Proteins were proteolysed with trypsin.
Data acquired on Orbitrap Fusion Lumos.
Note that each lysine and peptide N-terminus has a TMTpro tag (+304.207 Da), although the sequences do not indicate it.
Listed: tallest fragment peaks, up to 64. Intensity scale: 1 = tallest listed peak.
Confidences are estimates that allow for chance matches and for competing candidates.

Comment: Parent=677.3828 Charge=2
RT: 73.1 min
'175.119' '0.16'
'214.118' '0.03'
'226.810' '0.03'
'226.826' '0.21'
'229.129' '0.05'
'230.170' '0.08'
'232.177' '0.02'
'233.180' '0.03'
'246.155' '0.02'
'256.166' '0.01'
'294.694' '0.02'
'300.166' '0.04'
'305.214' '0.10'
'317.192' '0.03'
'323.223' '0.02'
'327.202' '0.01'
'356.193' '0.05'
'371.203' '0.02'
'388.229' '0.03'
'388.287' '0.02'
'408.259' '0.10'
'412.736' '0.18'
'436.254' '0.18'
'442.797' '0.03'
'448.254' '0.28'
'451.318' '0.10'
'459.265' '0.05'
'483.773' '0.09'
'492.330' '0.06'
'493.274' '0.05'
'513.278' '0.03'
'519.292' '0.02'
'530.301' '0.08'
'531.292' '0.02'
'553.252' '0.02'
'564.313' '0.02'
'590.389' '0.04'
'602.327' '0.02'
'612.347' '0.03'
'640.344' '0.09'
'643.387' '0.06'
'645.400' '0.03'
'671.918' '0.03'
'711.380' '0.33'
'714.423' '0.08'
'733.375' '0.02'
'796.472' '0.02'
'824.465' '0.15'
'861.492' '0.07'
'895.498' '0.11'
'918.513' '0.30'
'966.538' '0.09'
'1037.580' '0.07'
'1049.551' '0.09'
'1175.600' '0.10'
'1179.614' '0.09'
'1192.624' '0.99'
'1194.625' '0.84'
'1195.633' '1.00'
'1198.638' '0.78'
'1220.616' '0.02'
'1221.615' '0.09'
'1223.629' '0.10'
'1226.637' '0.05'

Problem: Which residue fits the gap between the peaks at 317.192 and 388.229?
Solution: Here the gap is 71.037, a match for alanine (A) with its residue mass of 71.037.

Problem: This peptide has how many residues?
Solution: A total of 11 residues.

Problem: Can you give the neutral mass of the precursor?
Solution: Taking the proton mass 1.00728 off the m/z and then multiplying by 2 gives 1352.751 Da.

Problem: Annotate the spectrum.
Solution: 175.119 (y1), 246.155 (y2), 317.192 (y3), 388.229 (y4), 459.265 (y5), 530.301 (y6), 643.387 (y7), 714.423 (y8), 861.492 (y9), 918.513 (y10), 436.254 (b1), 493.274 (b2), 640.344 (b3), 711.380 (b4), 824.465 (b5), 895.498 (b6), 966.538 (b7), 1037.580 (b8), 229.129 (y2-NH3), 300.166 (y3-NH3), 371.203 (y4-NH3), 513.278 (y6-NH3), 408.259 (a1), 612.347 (a3), 796.472 (a5), 214.118 (AAA internal), 256.166 (AIA internal), 327.202 (AIAA internal), 305.214 (intact tag)

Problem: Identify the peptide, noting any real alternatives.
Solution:
* MGFAIAAAAAR | secure, 99%

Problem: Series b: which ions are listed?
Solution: b1, b2, b3, b4, b5, b6, b7 and b8.